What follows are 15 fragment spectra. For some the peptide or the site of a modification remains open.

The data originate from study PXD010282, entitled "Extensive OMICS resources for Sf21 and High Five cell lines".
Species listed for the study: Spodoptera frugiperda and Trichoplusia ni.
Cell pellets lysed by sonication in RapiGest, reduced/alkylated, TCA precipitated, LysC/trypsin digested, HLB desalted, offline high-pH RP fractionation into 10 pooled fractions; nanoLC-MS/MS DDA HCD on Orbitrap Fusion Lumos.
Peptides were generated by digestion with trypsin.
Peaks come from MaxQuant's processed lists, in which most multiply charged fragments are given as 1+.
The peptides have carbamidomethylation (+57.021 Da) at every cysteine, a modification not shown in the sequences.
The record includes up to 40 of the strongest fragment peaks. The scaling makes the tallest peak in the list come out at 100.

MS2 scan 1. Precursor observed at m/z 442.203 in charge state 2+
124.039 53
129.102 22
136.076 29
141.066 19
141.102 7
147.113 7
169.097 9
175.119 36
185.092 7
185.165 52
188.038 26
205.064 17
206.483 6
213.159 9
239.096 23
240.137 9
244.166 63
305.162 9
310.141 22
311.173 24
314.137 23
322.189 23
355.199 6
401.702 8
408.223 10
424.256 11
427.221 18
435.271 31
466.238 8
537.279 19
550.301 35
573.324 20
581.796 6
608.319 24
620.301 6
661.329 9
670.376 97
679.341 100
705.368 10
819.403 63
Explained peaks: 141.066 b2-CH4SO+ | 175.119 y1+ | 205.064 b2+ | 305.162 y2-NH3+ | 322.189 y2+ | 435.271 y3+ | 550.301 y4+ | 661.329 y5-H2O+ | 679.341 y5+
Likeliest peptide: GM(ox)EDLFR
Match probability: 0.95

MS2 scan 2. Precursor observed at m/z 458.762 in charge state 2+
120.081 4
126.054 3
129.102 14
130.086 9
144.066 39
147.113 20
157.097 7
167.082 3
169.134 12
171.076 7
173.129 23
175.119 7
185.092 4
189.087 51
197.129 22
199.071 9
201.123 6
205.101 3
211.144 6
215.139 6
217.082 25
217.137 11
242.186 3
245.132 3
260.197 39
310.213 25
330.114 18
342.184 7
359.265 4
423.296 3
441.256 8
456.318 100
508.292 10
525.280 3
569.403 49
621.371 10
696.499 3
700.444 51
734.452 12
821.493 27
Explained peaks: 129.102 y1-H2O+ | 130.086 y1-NH3+ | 147.113 y1+ | 169.134 internal-PV-CO | 189.087 a2+ | 197.129 internal-PV | 199.071 b2-H2O+ | 211.144 internal-LP | 217.082 b2+ | 217.137 internal-ML-CO | 242.186 y2-H2O+ | 245.132 internal-ML | 260.197 y2+ | 310.213 internal-LPV | 330.114 b3-H2O+ | 342.184 internal-MLP | 359.265 y3+ | 423.296 internal-LPVL | 441.256 internal-MLPV | 456.318 y4+ | 569.403 y5+ | 700.444 y6+
Likeliest peptide: DTMLPVLK
Match probability: 0.98

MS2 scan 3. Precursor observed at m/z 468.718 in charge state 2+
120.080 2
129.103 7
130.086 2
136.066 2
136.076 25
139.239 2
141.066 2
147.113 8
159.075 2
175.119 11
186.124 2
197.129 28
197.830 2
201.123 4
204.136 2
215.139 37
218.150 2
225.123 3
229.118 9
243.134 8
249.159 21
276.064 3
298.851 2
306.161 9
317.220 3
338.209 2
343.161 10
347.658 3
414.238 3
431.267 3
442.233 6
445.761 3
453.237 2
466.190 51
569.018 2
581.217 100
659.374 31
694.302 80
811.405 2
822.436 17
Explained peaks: 175.119 y1+ | 201.123 internal-LD-CO | 215.139 a2+ | 225.123 b2-H2O+ | 229.118 internal-LD | 243.134 b2+ | 276.064 internal-DC | 306.161 y2+ | 338.209 b3-H2O+ | 347.658 y5++ | 453.237 b4-H2O+ | 466.190 y3+ | 581.217 y4+ | 694.302 y5+
Likeliest peptide: ELLDCMR
Match probability: 0.90

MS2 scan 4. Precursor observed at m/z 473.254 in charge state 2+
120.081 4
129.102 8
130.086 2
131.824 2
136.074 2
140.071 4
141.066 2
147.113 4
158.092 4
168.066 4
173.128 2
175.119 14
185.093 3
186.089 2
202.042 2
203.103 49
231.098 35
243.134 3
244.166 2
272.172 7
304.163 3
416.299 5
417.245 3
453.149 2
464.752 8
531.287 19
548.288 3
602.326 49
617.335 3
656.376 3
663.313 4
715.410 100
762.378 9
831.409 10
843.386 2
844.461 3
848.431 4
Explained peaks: 158.092 y1-NH3+ | 175.119 y1+ | 186.089 internal-AN | 203.103 a2+ | 231.098 b2+ | 243.134 internal-EL | 304.163 y2+ | 417.245 y3+ | 531.287 y4+ | 602.326 y5+ | 715.410 y6+ | 844.461 y7+
Likeliest peptide: TELANLER
Match probability: 0.99

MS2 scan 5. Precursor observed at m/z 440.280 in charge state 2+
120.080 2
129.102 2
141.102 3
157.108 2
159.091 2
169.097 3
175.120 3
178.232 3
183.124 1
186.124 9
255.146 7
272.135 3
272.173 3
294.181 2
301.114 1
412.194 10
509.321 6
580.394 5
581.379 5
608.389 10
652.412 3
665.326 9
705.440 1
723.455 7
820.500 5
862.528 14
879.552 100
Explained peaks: 157.108 y1-H2O+ | 175.120 y1+ | 255.146 y2-NH3+ | 272.173 y2+ | 509.321 b5+ | 580.394 a6+ | 581.379 y5+ | 608.389 b6+ | 652.412 y6+ | 705.440 b7+ | 723.455 y7+ | 879.552 precursor+
Likeliest peptide: RAAPLVPR
Match probability: 0.98

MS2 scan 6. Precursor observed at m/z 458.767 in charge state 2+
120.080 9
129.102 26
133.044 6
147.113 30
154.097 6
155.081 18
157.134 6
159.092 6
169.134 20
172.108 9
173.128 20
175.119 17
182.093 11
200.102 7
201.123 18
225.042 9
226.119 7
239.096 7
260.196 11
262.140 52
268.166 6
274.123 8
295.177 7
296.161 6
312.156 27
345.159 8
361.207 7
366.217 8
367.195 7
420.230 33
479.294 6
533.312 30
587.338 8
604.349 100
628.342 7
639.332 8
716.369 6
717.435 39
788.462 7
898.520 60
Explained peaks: 129.102 y1-H2O+ | 133.044 C(cam) immonium | 147.113 y1+ | 172.108 a2+ | 182.093 b2-H2O+ | 200.102 b2+ | 260.196 y2+ | 274.123 internal-LC | 295.177 b3-H2O+ | 296.161 b3-NH3+ | 345.159 internal-ALC | 366.217 b4-H2O+ | 367.195 b4-NH3+ | 420.230 y3+ | 479.294 b5-H2O+ | 533.312 y4+ | 604.349 y5+ | 639.332 b6-H2O+ | 717.435 y6+ | 788.462 y7+
Likeliest peptide: QAIALCLK
Match probability: 0.99

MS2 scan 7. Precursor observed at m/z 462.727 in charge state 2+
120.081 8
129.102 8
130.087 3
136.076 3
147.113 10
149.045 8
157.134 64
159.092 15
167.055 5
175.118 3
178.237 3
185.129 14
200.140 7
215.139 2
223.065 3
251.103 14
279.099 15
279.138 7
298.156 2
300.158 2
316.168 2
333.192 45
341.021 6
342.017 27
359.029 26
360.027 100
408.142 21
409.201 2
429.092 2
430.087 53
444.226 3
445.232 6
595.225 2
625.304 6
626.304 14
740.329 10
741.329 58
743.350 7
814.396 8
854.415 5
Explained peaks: 129.102 y1-H2O+ | 130.087 y1-NH3+ | 136.076 Y immonium | 147.113 y1+ | 157.134 a2+ | 159.092 W immonium | 185.129 b2+ | 300.158 b3+ | 316.168 y2-NH3+ | 333.192 y2+ | 408.142 internal-DYE | 444.226 y3-H2O+ | 625.304 y4+ | 740.329 y5+
Likeliest peptide: ALDYEWK
Match probability: 0.45

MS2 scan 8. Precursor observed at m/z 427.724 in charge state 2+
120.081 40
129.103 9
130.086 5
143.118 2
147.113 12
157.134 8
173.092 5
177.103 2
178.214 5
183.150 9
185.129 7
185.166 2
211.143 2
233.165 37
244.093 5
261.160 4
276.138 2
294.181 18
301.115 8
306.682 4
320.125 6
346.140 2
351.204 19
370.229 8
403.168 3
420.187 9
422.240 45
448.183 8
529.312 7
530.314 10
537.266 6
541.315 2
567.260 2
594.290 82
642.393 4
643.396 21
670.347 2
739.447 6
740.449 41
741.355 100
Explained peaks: 120.081 F immonium | 129.103 y1-H2O+ | 130.086 y1-NH3+ | 147.113 y1+ | 233.165 a2+ | 244.093 internal-GDA | 261.160 b2+ | 294.181 y2+ | 301.115 internal-GDAG | 320.125 internal-FGD | 351.204 y3+ | 422.240 y4+ | 537.266 y5+ | 594.290 y6+ | 741.355 y7+
Likeliest peptide: IFGDAGFK
Match probability: 0.99

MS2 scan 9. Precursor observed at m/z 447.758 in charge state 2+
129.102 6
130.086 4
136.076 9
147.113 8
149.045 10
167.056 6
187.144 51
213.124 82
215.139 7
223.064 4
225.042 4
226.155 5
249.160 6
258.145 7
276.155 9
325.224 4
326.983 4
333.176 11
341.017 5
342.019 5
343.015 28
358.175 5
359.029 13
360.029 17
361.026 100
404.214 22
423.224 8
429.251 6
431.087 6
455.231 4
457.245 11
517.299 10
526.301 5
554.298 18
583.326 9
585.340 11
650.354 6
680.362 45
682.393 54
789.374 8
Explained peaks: 136.076 Y immonium | 213.124 y2+ | 226.155 b2+ | 358.175 internal-PPY | 455.231 internal-PPPY | 457.245 y4-H2O+ | 554.298 internal-PPPYV | 583.326 b5+ | 682.393 b6+
Likeliest peptide: KPPPYVPP
Match probability: 0.30

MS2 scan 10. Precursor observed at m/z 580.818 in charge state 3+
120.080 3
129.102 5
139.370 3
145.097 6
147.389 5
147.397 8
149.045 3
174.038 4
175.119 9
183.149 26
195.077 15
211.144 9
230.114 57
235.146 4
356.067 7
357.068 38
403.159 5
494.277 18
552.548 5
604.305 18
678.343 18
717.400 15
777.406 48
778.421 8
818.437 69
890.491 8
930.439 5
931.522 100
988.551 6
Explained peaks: no ion series assigned
Likeliest peptide: no reliable match

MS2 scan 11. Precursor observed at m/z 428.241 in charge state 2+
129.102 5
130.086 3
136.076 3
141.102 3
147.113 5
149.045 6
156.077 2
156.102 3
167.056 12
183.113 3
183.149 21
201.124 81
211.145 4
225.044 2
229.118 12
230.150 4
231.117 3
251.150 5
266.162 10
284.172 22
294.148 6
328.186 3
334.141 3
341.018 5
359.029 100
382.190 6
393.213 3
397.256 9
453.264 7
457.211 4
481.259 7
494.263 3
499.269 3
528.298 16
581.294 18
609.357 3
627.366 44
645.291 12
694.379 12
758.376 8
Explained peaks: 129.102 y1-H2O+ | 130.086 y1-NH3+ | 147.113 y1+ | 201.124 a2+ | 229.118 b2+ | 231.117 internal-VM | 251.150 internal-LH | 266.162 y2-H2O+ | 284.172 y2+ | 328.186 b3+ | 382.190 internal-MLH | 397.256 y3+ | 481.259 internal-VMLH | 528.298 y4+ | 627.366 y5+
Likeliest peptide: DIVMLHK
Match probability: 0.85

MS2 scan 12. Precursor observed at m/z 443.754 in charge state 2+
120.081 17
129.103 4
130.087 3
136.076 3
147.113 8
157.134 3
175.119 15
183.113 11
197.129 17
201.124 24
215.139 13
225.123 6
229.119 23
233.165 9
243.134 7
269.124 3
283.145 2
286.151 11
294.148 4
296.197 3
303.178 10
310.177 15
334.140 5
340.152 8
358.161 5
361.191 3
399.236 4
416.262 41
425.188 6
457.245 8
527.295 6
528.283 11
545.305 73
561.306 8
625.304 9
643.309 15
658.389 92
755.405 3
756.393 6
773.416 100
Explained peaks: 175.119 y1+ | 201.124 a2+ | 215.139 internal-IE-CO | 225.123 internal-IE-H2O | 229.119 b2+ | 243.134 internal-IE | 286.151 y2-NH3+ | 303.178 y2+ | 340.152 internal-DIE-H2O | 358.161 internal-DIE | 399.236 y3-NH3+ | 416.262 y3+ | 527.295 y4-H2O+ | 528.283 y4-NH3+ | 545.305 y4+ | 658.389 y5+ | 755.405 y6-H2O+ | 756.393 y6-NH3+ | 773.416 y6+
Likeliest peptide: LDIEIQR
Match probability: 0.98

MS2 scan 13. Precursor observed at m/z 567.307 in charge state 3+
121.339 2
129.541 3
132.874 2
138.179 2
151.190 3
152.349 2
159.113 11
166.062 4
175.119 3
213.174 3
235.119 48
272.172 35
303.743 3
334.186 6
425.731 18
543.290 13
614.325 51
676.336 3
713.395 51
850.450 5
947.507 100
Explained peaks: 175.119 y1+ | 425.731 b7++ | 676.336 b11-H2O++ | 850.450 b7+
Likeliest peptide: NVHLCLLFEDKRR
Match probability: 0.55

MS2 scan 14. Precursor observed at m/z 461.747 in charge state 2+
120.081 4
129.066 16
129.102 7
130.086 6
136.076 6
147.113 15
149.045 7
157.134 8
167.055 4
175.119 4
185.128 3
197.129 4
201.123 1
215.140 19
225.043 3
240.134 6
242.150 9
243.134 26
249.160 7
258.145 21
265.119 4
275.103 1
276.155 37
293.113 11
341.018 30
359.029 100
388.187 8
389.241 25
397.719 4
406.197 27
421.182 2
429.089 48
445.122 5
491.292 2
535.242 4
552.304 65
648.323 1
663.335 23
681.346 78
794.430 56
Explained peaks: 129.066 b2+ | 129.102 y1-H2O+ | 130.086 y1-NH3+ | 136.076 Y immonium | 147.113 y1+ | 157.134 internal-AL-CO | 185.128 internal-AL | 215.140 internal-LE-CO | 242.150 b3+ | 243.134 internal-LE | 258.145 y2-H2O+ | 265.119 internal-EY-CO | 275.103 internal-EY-H2O | 276.155 y2+ | 293.113 internal-EY | 388.187 internal-LEY-H2O | 389.241 y3+ | 397.719 y6++ | 406.197 internal-LEY | 535.242 internal-EYLE | 552.304 y4+ | 663.335 y5-H2O+ | 681.346 y5+ | 794.430 y6+
Likeliest peptide: GALEYLEK
Match probability: 0.95

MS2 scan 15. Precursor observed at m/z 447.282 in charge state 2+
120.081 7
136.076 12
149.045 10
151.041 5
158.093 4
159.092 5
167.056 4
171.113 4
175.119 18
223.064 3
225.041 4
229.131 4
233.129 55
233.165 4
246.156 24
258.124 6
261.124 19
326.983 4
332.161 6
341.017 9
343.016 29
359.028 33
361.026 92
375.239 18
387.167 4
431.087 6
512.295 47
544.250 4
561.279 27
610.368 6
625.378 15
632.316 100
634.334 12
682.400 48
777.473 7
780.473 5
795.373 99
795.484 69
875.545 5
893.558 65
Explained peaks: no ion series assigned
Likeliest peptide: unidentified